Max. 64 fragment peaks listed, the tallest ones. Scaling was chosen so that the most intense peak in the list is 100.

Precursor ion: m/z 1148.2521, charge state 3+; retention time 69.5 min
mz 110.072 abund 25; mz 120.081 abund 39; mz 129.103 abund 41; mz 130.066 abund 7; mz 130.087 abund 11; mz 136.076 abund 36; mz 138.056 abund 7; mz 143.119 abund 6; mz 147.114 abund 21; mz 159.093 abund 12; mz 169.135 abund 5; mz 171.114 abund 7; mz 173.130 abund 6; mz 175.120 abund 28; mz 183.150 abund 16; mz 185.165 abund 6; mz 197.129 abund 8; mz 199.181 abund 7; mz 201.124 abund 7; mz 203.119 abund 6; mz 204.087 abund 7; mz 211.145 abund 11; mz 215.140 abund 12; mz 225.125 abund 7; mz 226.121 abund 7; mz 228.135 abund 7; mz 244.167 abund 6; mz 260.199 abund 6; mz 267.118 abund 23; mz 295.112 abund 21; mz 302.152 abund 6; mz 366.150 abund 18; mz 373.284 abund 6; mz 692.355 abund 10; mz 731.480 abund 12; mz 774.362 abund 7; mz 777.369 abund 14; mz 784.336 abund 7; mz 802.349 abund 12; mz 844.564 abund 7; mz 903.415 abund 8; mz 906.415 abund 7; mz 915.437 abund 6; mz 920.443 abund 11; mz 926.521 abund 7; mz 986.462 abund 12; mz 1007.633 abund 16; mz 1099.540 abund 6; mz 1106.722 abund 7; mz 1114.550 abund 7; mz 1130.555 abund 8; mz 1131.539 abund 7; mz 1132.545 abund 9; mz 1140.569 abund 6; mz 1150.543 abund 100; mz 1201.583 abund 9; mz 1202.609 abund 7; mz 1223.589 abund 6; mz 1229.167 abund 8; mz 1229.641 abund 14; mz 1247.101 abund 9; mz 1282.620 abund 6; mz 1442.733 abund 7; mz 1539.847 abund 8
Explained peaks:
- 129.103: y(1)-18
- 120.081: immonium F
- 136.076: immonium Y
- 110.072: immonium H
- 267.118: a(2)
- 147.114: y(1)
- 295.112: b(2)
- 366.150: b(3)
- 1007.633: y(9)
- 731.480: y(7)
- 986.462: b(11)
- 130.087: y(1)-17
- 1229.167: y(23)^2+
- 774.362: b(9)-18
- 844.564: y(8)
- 302.152: b(3)-64
- 373.284: y(3)
- 260.199: y(2)
Proposed sequence: M(ox)FAGAGGALGHPPPDSPTLDSSEQVYISSLALLK
Probability: 90%
Alternative assignments: none
Monoisotopic mass: 3441.7126 Da | Intensity explained: 40% | Order taken from the database: M1-F2, G4-H11, P12-V25, S28-A31

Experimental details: The peptides result from digestion with trypsin. Dissociation method: HCD.